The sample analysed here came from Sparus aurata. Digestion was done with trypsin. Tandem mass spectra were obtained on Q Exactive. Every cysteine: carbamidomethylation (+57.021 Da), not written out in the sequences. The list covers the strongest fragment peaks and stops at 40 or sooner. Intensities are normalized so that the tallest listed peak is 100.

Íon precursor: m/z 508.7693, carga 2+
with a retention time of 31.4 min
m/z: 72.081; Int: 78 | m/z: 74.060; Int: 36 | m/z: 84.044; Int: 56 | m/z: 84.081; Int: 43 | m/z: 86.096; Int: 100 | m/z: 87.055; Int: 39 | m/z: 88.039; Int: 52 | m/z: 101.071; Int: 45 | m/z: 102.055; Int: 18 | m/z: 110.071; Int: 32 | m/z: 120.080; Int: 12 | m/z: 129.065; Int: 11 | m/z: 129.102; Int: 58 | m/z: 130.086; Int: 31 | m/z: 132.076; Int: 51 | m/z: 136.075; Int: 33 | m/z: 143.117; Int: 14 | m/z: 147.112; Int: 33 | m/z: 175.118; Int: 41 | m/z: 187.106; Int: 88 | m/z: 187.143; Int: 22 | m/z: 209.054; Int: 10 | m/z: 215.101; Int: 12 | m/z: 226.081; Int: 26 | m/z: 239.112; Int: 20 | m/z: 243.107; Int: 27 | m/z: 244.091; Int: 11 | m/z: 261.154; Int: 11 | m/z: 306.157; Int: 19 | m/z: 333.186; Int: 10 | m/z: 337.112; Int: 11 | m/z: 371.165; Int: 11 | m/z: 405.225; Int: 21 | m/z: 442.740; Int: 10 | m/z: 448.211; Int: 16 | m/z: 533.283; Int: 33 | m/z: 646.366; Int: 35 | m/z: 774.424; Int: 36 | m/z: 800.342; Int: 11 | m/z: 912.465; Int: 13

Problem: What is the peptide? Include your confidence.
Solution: {"NQQLQVMR": "99%"}

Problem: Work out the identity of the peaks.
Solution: 72.081 -> immonium V, 84.044 -> immonium Q-NH3, 86.096 -> immonium L/I, 87.055 -> a1, 101.071 -> immonium Q, 175.118 -> y1, 226.081 -> b2-NH3, 243.107 -> b2, 306.157 -> y2, 371.165 -> b3, 405.225 -> y3, 533.283 -> y4, 646.366 -> y5, 774.424 -> y6

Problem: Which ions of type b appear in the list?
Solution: b2 and b3.

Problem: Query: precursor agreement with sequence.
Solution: That is an error of +0.7 ppm, since the calculated m/z is 508.7689.

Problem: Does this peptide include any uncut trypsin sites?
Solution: None were missed.